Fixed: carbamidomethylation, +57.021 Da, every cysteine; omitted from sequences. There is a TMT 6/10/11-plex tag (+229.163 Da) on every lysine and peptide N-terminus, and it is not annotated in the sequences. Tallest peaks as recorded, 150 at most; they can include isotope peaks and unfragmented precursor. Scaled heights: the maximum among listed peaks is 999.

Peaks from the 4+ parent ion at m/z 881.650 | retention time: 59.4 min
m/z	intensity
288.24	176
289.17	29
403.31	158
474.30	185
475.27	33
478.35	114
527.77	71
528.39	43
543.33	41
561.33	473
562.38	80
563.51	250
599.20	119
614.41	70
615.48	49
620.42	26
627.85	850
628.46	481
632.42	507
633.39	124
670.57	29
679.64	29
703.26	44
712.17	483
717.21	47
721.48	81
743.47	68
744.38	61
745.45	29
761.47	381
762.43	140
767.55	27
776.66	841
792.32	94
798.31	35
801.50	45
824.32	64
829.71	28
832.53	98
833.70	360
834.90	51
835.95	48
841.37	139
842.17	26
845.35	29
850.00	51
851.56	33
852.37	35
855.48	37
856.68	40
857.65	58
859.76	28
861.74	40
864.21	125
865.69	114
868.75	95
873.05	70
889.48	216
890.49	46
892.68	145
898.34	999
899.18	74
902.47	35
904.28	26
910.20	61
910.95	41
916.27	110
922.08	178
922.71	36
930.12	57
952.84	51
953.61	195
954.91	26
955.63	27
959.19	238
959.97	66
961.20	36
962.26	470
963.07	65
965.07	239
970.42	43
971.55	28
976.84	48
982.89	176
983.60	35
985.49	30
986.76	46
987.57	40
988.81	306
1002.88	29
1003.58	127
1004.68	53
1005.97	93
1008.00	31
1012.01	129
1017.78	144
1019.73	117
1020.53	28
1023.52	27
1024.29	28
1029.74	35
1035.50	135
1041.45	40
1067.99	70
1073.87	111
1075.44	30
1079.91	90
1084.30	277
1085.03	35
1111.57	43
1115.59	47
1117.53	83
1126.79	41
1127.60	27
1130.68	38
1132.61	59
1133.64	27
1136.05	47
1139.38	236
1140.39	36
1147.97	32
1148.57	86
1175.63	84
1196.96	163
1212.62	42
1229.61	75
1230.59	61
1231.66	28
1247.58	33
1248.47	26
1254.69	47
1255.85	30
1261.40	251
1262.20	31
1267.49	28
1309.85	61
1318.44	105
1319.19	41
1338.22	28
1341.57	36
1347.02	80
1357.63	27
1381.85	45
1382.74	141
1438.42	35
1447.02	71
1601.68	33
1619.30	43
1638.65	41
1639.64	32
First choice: TAMSTPHVAEPAENEQDEQD(-18.01)ENGAEASADLR (prob. 45%) / TAMSTPHVAEPAENEQD(-18.01)EQDENGAEASADLR (prob. 25%) / TAMSTPHVAEPAENEQDE(-18.01)QDENGAEASADLR (prob. 15%)
Same sequence; the site is what is uncertain.
Source protein: Moesin (MSN, P26038)
Peak identities (best match): 288.24 (y2), 403.31 (y3), 474.30 (y4), 561.33 (y5), 632.42 (y6), 761.47 (y7), 832.53 (y8), 889.48 (y9), 1003.58 (y10), 1132.61 (y11), 1229.61 (y12), 1357.63 (y13), 1601.68 (y15), 865.69 (y16 2+), 620.42 (b4), 721.48 (b5), 955.63 (b7), 478.35 (b7 2+), 563.51 (b9 2+), 1254.69 (b10), 627.85 (b10 2+), 712.17 (b12 2+), 776.66 (b13 2+), 833.70 (b14 2+), 898.34 (b15 2+), 962.26 (b16 2+), 1019.73 (b17 2+), 1084.30 (b18 2+), 1196.96 (b20 2+), 1261.40 (b21 2+), 1318.44 (b22 2+), 1347.02 (b23 2+), 543.33 (y5-H2O), 614.41 (y6-H2O), 985.49 (y10-H2O), 475.27 (y4 M+1), 562.38 (y5 M+1), 633.39 (y6 M+1), 762.43 (y7 M+1), 890.49 (y9 M+1), 1004.68 (y10 M+1), 1133.64 (y11 M+1), 1230.59 (y12 M+1), 1255.85 (b10 M+1)

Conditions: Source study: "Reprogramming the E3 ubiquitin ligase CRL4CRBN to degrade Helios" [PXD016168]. The origin of the sample is Homo sapiens. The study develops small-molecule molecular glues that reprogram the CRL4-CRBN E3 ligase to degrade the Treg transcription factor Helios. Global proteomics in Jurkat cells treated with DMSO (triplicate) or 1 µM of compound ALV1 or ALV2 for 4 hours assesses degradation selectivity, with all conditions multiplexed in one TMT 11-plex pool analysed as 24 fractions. Proteins were cut into peptides with trypsin. The peptide ions were fragmented by CID; the mass spectrometer was Orbitrap Fusion Lumos. Fragment masses are of low resolution, good to about 0.5 m/z.